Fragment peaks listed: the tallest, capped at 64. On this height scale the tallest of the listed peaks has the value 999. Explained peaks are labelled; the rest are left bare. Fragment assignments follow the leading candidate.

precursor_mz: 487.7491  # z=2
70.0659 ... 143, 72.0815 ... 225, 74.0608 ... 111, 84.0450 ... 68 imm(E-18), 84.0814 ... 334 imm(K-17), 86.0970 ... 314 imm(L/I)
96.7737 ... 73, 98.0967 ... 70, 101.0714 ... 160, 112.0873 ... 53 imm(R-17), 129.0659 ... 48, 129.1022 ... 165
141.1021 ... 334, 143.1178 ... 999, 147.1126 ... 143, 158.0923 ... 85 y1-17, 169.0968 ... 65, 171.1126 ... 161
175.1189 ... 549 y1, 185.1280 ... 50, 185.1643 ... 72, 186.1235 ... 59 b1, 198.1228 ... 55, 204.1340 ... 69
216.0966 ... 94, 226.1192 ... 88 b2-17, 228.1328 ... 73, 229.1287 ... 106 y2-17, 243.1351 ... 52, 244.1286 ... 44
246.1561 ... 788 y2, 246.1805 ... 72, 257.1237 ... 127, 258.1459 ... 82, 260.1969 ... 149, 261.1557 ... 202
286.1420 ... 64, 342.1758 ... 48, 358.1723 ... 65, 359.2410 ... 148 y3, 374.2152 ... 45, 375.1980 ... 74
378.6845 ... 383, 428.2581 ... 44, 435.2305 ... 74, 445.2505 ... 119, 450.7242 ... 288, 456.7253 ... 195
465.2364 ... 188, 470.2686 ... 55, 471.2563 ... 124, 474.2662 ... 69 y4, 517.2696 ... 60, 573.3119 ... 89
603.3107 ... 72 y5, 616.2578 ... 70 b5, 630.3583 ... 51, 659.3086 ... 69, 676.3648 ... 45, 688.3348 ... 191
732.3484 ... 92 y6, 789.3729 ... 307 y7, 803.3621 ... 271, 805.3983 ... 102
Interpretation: (+57.02)-KGEEDLAR
Confidence: leaning
Alternative assignments: K(+57.02)GEEDLAR - doubtful
Same sequence; the site is what is uncertain.

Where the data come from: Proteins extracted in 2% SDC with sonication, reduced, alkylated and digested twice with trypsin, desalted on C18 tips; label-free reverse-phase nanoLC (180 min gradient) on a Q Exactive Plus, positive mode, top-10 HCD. Conditions of this sample: organism: Synechococcus; treatment: cyanophage infection. Protein digestion was performed with trypsin. Fragmentation technique: HCD.